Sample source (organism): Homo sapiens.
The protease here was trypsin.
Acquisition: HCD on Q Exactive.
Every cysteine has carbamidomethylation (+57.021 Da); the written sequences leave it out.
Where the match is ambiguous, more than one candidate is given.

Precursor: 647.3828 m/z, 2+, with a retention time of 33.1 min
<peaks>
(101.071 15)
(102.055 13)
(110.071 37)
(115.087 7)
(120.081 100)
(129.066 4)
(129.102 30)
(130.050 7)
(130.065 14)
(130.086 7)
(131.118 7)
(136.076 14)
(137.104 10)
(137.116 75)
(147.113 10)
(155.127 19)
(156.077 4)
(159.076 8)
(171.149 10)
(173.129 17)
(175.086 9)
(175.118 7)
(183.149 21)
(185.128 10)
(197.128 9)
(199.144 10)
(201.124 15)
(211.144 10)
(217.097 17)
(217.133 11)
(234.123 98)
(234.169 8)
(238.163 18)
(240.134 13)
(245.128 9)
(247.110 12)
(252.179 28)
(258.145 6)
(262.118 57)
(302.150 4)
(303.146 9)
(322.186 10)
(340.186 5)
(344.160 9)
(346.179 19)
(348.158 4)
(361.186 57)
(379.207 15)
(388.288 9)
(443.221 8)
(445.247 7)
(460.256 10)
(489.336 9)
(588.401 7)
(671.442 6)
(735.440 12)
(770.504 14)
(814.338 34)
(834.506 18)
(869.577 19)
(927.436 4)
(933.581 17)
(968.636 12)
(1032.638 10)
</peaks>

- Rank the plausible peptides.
  NFVVVM(+15.99)VTK(+8.01)PK(+8.01)
Estimated confidence: secure, 99%

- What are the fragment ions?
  {"imm F": 120.081, "a2": 234.123, "y1-H2O": 137.116, "b2": 262.118, "b3": 361.186, "y2": 252.179, "y8-CH4SO": 869.577, "y1": 155.127, "int VVM(+15.99)": 346.179, "int TK(+8.01)": 238.163, "y7": 834.506, "y8": 933.581, "int VT-CO": 173.129, "int VT": 201.124, "y7-CH4SO": 770.504, "int VM(+15.99)": 247.110, "y6": 735.440, "int VV": 199.144, "y9": 1032.638, "b4": 460.256, "int VV-CO": 171.149, "y3": 388.288, "y4": 489.336, "b3-NH3": 344.160, "y2-H2O": 234.169, "y5": 588.401, "int VVVM(+15.99)": 445.247, "y6-CH4SO": 671.442, "int M(+15.99)VT": 348.158}

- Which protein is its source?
  UV excision repair protein RAD23 homolog B (RAD23B, P54727), residues 68 to 78.

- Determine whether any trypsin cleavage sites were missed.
  None were missed.

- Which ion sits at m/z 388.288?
  At m/z 388.288 the ion is y3, which denotes the last 3 residues (KPK), charge 1+.